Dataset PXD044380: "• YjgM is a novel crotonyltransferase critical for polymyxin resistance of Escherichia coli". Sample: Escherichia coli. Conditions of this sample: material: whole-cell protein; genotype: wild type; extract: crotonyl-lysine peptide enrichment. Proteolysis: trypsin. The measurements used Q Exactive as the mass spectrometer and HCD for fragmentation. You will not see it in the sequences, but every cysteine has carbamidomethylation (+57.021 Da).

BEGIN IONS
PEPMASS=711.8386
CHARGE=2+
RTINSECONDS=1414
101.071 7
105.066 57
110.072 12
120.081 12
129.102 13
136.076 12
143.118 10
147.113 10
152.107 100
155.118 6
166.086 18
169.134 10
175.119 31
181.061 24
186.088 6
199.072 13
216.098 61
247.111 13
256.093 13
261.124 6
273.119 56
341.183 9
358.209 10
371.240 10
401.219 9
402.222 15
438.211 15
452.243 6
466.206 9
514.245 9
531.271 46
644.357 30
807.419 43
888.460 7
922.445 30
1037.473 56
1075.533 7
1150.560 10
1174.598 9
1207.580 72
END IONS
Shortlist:
#1 SQGLDDYICK(cr)R, confident, 99%
Modified residues: crotonylation on K10
Formula: C60H95N17O21S
Calculated mass: 1421.6609 Da
Protein's organism: Escherichia coli
Observed mass: 1421.663 Da
Stretches of unproven order: S1-Q2
Ion assignments:
1207.580: y9
216.098: b2
273.119: b3
1037.473: y7
531.271: y3
807.419: y5
175.119: y1
922.445: y6
644.357: y4
199.072: b2-NH3
256.093: b3-NH3
136.076: Y immonium
371.240: y2
1150.560: y8
514.245: y3-NH3
101.071: Q immonium
186.088: internal QG